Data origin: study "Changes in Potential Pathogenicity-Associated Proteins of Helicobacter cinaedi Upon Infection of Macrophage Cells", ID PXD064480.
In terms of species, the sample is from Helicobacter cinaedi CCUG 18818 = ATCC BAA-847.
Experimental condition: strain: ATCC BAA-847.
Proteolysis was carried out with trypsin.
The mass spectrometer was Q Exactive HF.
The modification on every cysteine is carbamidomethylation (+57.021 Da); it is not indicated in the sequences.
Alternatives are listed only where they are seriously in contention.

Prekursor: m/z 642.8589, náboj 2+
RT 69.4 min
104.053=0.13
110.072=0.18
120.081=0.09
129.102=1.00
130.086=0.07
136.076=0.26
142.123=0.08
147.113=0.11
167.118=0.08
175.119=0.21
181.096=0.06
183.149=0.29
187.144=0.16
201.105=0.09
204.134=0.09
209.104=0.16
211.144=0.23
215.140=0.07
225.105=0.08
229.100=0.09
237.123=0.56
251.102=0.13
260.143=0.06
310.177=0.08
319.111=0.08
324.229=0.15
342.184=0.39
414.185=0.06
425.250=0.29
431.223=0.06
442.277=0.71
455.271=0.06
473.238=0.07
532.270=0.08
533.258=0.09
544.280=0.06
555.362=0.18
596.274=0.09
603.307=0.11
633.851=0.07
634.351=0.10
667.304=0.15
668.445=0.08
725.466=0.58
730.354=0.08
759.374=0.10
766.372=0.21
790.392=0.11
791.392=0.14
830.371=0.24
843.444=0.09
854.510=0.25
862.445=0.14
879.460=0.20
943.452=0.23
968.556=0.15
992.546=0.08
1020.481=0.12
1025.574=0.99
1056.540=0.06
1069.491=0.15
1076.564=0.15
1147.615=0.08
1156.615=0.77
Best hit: KMGNEGLIPGLR
Assignment confidence: 0.99
PTMs: none | Molecular formula: C55H97N17O16S | Precursor mass error: +1.0 ppm | Explained intensity: 41% | Backbone bonds with an ion: 9 of 11 | Source protein: Small ribosomal subunit protein uS14 (rpsZ, A0AAI8MM92) | Protein positions: 46-57 | Neutral mass: 1283.703 Da | Order taken from the database: P9-L11
Fragment annotation:
imm(M) 104.053
y1+ 175.119
b2+ 260.143
int. LIP 324.229
b4-NH3+ 414.185
y4-NH3+ 425.250
y4+ 442.277
y5+ 555.362
precursor-H2O++ 633.851
precursor-NH3++ 634.351
y6+ 668.445
y7+ 725.466
b7+ 730.354
b8+ 843.444
y8+ 854.510
y9+ 968.556
y10+ 1025.574
y11+ 1156.615
Likely also present: MPILYATNM[Oxidation]SK, 2+, precursor 642.82. Ions: y1+ 147.113, b2+ 229.100, b3+ 342.184, b4+ 455.271, y5+ 596.274, y6+ 667.304, y7+ 830.371, y8+ 943.452, y9+ 1056.540